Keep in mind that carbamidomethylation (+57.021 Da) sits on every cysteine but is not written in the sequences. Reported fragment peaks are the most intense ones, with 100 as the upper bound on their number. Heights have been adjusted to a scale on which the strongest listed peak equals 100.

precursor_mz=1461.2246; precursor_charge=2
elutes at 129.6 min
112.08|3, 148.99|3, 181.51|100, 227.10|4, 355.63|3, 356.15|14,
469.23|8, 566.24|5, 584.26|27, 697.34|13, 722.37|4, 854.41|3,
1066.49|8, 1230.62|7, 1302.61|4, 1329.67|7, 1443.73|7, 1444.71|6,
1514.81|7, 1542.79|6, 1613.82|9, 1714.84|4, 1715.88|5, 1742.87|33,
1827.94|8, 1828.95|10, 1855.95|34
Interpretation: ILNDVQDRFEVNVAELPEEIDISTY (fairly high)
Molecular formula: C129H201N31O46; Monoisotopic mass: 2920.4342 Da; Share of listed intensity explained: 51%; Backbone bonds with an ion: 7 of 24; From protein: ATP-dependent RNA helicase DDX39A (DDX39A, O00148); Position in protein: 398-422; Precursor neutral mass: 2920.435 Da
Annotation: internal PEE = 356.15; internal ELPE = 469.23; internal PEEID = 584.26; internal PEEIDI = 697.34; b12++ = 722.37; y9 = 1066.49; b10 = 1230.62; b11 = 1329.67; b12 = 1443.73; b13 = 1542.79; b14 = 1613.82; b15 = 1742.87; b16 = 1855.95

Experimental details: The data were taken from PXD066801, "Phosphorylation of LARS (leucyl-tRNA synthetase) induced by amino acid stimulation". Taxon: Homo sapiens. The study asks which post-translational modifications leucyl-tRNA synthetase (LARS) acquires when cells are stimulated with amino acids, linked to its lysosomal, mTORC1-activating role. FLAG-tagged LARS expressed in HEK293T cells was affinity-purified after 24 h amino acid starvation or after 1 h amino acid restimulation, and the LARS gel band was analysed for phosphorylation. Proteins were subjected to digestion with trypsin. Instrument used: Orbitrap Eclipse.